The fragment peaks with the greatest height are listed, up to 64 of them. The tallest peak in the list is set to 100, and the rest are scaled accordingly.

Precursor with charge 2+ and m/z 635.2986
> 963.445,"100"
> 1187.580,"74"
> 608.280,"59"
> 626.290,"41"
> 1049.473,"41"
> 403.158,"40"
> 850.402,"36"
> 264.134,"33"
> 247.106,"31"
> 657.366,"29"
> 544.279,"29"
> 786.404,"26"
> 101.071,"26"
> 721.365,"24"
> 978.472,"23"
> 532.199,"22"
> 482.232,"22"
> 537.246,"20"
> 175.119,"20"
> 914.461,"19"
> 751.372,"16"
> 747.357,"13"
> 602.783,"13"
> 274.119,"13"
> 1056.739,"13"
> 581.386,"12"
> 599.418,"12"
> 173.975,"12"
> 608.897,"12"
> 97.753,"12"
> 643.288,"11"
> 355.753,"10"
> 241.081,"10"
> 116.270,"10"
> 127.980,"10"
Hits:
#1 QYQELAM(+15.99)QSR | secure, 99%
Modifications: oxidation on M7
Elemental formula: C52H84N16O19S
Calculated mass: 1268.5819 Da
Matched intensity: 51%
Backbone bonds with an ion: 6 of 9
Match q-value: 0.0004
Order not shown by the fragments: Q1-Y2, M7-S9
Peaks accounted for: 608.28 -> y5; 626.29 -> precursor-H2O++; 403.16 -> b3-NH3; 850.40 -> y7; 264.13 -> a2; 657.37 -> y6-CH4SO; 544.28 -> y5-CH4SO; 786.40 -> y7-CH4SO; 101.07 -> a1; 721.37 -> y6; 978.47 -> y8; 532.20 -> b4-NH3; 537.25 -> y4; 175.12 -> y1; 914.46 -> y8-CH4SO; 274.12 -> b2-H2O

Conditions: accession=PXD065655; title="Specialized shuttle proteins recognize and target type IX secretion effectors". The biological material was derived from Flavobacterium johnsoniae. Cells cross-linked with DSSO, lysed in DDM, anti-GFP agarose pull-down, short SDS-PAGE stacking, in-gel trypsin digest; nanoLC C18 50 cm, Q Exactive Plus, data-dependent top-10 HCD, label-free quantification. Conditions of this sample: strain: CJ1827 (streptomycin-resistant derivative of ATCC 17061); material: cell lysate; medium: Casitone Yeast Extract (CYE); extract: anti-GFP co-immunoprecipitation after DSSO cross-linking. The proteins were cleaved with trypsin. Acquisition was done on Q Exactive Plus. Fragment m/z values are singly charged equivalents where a charge could be assigned, and as recorded otherwise.